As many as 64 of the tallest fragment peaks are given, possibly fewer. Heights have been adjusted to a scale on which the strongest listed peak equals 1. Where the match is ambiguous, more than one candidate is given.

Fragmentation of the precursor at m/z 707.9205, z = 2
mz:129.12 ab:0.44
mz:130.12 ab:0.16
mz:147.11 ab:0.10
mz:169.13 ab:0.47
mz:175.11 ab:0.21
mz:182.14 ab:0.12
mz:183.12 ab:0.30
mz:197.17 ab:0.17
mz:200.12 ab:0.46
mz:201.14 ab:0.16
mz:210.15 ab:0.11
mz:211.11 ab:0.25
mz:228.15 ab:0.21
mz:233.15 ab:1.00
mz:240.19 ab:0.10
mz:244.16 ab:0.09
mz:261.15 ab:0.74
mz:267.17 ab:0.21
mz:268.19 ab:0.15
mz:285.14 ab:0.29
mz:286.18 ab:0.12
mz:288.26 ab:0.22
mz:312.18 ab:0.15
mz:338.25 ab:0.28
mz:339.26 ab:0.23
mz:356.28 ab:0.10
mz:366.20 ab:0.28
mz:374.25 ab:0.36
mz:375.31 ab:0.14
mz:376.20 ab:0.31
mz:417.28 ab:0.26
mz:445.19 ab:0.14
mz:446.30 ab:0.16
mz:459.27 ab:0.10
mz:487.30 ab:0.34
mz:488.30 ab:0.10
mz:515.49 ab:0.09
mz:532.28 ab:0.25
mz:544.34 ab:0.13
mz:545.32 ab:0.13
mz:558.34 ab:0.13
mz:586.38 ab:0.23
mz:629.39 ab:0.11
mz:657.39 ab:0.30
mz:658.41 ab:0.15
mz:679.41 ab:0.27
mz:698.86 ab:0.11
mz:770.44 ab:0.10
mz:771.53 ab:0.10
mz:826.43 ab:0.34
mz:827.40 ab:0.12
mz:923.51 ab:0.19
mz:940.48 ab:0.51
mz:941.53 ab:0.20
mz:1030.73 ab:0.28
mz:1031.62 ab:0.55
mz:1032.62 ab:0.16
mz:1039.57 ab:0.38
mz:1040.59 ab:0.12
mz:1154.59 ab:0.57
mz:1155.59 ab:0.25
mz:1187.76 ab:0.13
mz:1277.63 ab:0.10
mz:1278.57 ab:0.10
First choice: M[Oxidation]LILKLISPENK - toss-up
Explained peaks:
  129.12 y1-H2O
  147.11 y1
  233.15 a2
  244.16 y2-NH3
  261.15 y2 or b2
  356.28 b3-H2O
  374.25 b3
  459.27 a4
  487.30 y4 or b4
  698.86 parent-H2O^2
  1154.59 y10 or b10

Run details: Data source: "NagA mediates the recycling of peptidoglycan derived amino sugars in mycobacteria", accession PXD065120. Material from Mycolicibacterium smegmatis was analysed. Recorded for this sample: material: whole cells; medium: Middlebrook 7H9; time: mid-exponential phase (OD600 0.8); genotype: nagA deletion mutant. The proteins had been digested by trypsin. The data come from Orbitrap Fusion. MS2 resolution: low (0.5 m/z tolerance).